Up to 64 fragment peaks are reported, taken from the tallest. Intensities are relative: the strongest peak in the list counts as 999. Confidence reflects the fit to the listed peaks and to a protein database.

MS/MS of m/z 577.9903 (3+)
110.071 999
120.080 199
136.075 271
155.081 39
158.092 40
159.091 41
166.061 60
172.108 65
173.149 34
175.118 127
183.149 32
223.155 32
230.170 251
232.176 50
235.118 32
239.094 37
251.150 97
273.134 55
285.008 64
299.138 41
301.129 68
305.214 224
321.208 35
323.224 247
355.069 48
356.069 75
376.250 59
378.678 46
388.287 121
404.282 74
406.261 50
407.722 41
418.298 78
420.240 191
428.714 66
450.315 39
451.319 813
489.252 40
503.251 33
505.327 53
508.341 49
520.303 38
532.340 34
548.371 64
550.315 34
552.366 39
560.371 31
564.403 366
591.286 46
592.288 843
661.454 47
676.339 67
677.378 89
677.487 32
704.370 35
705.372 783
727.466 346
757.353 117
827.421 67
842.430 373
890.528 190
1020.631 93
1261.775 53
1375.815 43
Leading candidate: [TMTpro]-N[Deamidated]GDIHYYLK[TMTpro], very strong
PTMs: a TMTpro tag on the N-terminus, deamidation on N1 and a TMTpro tag on K9; Chemical formula: C68[13C]14H124N14[15N]4O22; Mass error: +0.1 ppm; Explained intensity: 65%; Protein's organism: Mus musculus; Neutral mass: 1730.949 Da; Order not shown by the fragments: G2-D3
Ions assigned: {"y1": 451.319, "y2": 564.403, "y3": 727.466, "y4": 890.528, "b1": 420.240, "b3": 592.288, "b4": 705.372, "b5": 842.430, "b6^2": 503.251, "a4": 677.378, "int(IH-CO)": 223.155, "int(IH)": 251.150, "int(HY-CO)": 273.134, "int(HY)": 301.129, "imm(H)": 110.071, "imm(Y)": 136.075, "intact tag": 305.214}

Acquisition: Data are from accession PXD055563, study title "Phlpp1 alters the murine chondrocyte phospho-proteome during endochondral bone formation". The sample derives from Mus musculus. Sample conditions: material: chondrocytes; extract: total protein (unenriched); fraction: 03. The proteins underwent trypsin digestion. For these measurements the instrument was Orbitrap Fusion Lumos.